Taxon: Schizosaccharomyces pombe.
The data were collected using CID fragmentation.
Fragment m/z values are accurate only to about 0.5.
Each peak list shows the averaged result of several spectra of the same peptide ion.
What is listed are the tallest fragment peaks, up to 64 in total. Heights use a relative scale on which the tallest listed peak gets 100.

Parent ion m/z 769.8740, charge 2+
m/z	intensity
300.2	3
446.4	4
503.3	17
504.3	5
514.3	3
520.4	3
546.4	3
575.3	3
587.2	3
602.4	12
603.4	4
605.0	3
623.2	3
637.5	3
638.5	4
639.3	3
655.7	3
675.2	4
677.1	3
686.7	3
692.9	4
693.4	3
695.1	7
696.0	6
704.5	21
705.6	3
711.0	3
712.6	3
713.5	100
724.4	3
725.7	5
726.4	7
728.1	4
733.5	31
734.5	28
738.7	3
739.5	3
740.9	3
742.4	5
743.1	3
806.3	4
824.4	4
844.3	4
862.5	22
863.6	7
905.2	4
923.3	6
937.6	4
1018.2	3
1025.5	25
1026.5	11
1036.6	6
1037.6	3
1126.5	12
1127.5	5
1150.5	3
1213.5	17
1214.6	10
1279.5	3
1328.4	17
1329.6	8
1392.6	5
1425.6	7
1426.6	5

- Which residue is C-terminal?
  Lysine (K).

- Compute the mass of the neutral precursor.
  1537.733 Da, found by subtracting 1.00728 from the m/z and multiplying the difference by 2.

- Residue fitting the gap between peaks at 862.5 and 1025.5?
  That is a gap of 163.0, so it matches tyrosine (Y) (residue mass 163.1).

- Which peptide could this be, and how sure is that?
  IPDSTYEMVGGLEK, probability 99%

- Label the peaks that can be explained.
  m/z 446.4: y4
m/z 503.3: y5
m/z 504.3: y5 isotope
m/z 514.3: b5
m/z 602.4: y6
m/z 603.4: y6 isotope
m/z 704.5: y13-H2O^2
m/z 713.5: y13^2
m/z 733.5: y7
m/z 806.3: b7
m/z 862.5: y8
m/z 863.6: y8 isotope
m/z 1025.5: y9
m/z 1026.5: y9 isotope
m/z 1036.6: b9
m/z 1037.6: b9 isotope
m/z 1126.5: y10
m/z 1127.5: y10 isotope
m/z 1150.5: b11
m/z 1213.5: y11
m/z 1214.6: y11 isotope
m/z 1328.4: y12
m/z 1329.6: y12 isotope
m/z 1392.6: b13
m/z 1425.6: y13
m/z 1426.6: y13 isotope

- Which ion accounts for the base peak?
  The ion at m/z 713.5 is y13^2, corresponding to the last 13 residues (PDSTYEMVGGLEK), charge 2+.

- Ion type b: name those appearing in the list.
  b5, b7, b9, b11 and b13.

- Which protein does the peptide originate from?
  26S proteasome regulatory subunit 8 homolog (let1, P41836), residues 139 to 152.

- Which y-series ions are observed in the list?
  y4, y5, y6, y7, y8, y9, y10, y11, y12 and y13.